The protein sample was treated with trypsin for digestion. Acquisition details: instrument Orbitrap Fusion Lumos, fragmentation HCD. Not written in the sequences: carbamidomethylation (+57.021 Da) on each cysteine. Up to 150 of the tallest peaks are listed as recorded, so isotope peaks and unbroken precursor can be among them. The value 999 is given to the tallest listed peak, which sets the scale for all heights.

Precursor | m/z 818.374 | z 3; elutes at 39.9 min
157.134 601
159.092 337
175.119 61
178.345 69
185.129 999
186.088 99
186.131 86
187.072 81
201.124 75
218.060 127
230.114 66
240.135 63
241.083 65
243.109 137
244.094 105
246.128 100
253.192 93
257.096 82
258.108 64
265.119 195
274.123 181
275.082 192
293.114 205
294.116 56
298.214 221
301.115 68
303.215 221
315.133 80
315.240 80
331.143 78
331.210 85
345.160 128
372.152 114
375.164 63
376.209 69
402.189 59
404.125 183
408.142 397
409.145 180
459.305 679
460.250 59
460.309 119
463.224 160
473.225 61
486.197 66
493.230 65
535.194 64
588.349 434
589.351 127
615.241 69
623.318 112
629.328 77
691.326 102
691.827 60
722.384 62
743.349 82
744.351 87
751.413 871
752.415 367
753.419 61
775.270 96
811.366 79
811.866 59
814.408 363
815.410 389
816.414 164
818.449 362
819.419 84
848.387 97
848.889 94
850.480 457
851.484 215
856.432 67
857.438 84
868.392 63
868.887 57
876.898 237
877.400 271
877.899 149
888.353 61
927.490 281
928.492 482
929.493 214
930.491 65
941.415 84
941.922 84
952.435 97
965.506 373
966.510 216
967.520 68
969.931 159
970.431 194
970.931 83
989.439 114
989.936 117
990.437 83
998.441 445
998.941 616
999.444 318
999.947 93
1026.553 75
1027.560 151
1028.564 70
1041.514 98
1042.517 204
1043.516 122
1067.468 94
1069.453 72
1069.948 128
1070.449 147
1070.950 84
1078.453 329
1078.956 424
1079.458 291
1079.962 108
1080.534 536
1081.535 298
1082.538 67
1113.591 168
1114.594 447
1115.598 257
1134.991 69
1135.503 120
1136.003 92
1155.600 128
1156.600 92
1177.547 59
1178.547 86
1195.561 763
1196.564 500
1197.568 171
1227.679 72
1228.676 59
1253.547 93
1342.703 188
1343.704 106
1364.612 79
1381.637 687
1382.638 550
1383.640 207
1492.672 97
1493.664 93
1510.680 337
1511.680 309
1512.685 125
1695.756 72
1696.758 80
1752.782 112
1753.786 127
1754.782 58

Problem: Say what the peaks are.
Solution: y2 303.215, y4 459.305, y5 588.349, y6 751.413, y6++ 376.209, y7 850.480, y8 965.506, y9 1080.534, y10 1195.561, y11 1381.637, y11++ 691.326, y12 1510.680, y14 1695.756, y14++ 848.387, y15 1752.782, y15++ 876.898, y16++ 941.415, y17++ 969.931, y18++ 998.441, y19++ 1078.453, y20++ 1134.991, b2 185.129, b3 298.214, y10-H2O 1177.547, y10-NH3 1178.547, y11-NH3 1364.612, y12-H2O 1492.672, y13-NH3++ 811.366, y15-NH3++ 868.392, y18-H2O++ 989.439, y19-H2O++ 1069.453, y19-NH3++ 1069.948, a2 157.134, internal GQ 186.088, internal GE 187.072, internal CG 218.060, internal QE-CO 230.114, internal GGQ 243.109, internal GGE 244.094, internal LC-CO 246.128, internal QE 258.108, internal LC 274.123, internal CGG 275.082, internal GGEG 301.115, internal GQE 315.133, internal LCG 331.143, internal ALC 345.160, internal EGGQ 372.152, internal CGGE 404.125, imm(W) 159.092, b2 isotope 186.131, y4 isotope 460.309, y5 isotope 589.351, y11++ isotope 691.827, y6 isotope 752.415, y6 2nd isotope 753.419, y13-NH3++ isotope 811.866, y14++ isotope 848.889, y7 isotope 851.484, y15-NH3++ isotope 868.887, y15++ isotope 877.400, y15++ 2nd isotope 877.899, y16++ isotope 941.922, y8 isotope 966.510, y8 2nd isotope 967.520, y17++ isotope 970.431, y17++ 2nd isotope 970.931, y18-H2O++ isotope 989.936, y18-H2O++ 2nd isotope 990.437, y18++ isotope 998.941, y18++ 2nd isotope 999.444, y18++ 3rd isotope 999.947, y19-NH3++ isotope 1070.449, y19-NH3++ 2nd isotope 1070.950, y19++ isotope 1078.956, y19++ 2nd isotope 1079.458, y19++ 3rd isotope 1079.962, y9 isotope 1081.535, y9 2nd isotope 1082.538, y10 isotope 1196.564, y10 2nd isotope 1197.568, y11 isotope 1382.638, y11 2nd isotope 1383.640, y12-H2O isotope 1493.664, y12 isotope 1511.680, y12 2nd isotope 1512.685, y14 isotope 1696.758, y15 isotope 1753.786, y15 2nd isotope 1754.782

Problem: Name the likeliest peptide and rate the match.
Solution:
1. LALCGGEGGQEWDDDVYEGVRK, probability 99%
Further peaks fit a co-eluting peptide: YEDISVLGQRPVEE (2+), giving b2 293.114, b3 408.142, y4 473.225, y5 629.328, y7 814.408, y8 927.490, y9 1026.553, y10 1113.591